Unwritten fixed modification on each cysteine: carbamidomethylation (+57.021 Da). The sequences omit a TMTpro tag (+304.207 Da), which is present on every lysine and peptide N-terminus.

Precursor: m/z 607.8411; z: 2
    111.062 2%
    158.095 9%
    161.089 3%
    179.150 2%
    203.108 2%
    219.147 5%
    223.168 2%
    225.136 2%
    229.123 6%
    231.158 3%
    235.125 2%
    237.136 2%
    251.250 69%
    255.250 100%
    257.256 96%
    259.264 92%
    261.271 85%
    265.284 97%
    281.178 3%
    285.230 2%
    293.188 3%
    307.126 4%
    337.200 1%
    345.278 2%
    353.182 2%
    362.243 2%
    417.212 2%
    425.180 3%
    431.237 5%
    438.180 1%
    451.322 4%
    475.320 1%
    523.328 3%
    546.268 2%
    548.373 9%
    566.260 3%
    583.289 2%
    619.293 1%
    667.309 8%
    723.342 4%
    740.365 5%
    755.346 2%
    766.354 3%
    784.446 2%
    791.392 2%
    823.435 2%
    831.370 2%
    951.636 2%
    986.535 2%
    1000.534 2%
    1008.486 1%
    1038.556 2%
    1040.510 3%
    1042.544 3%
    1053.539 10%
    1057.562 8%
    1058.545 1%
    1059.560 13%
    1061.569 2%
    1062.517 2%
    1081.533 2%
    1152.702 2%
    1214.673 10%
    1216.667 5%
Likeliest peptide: GIPPDQQR (35%) or other (65%)
Fragment matches: y(1)-NH3 = 158.095; y(6) = 740.365; y(3) = 431.237; y(6)-NH3 = 723.342; b(1) = 362.243; b(5) = 784.446; y(4) = 546.268; b(2) = 475.320

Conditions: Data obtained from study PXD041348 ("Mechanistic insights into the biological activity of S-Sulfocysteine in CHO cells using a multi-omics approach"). The sample analysed here came from Cricetulus griseus. Sample conditions: run type: fraction series; strain: CHO-K1 GS; material: cells; extract: tryptic peptides, high pH reversed-phase fraction; fraction: fraction 2. Digested with trypsin. For these measurements the instrument was timsTOF Pro.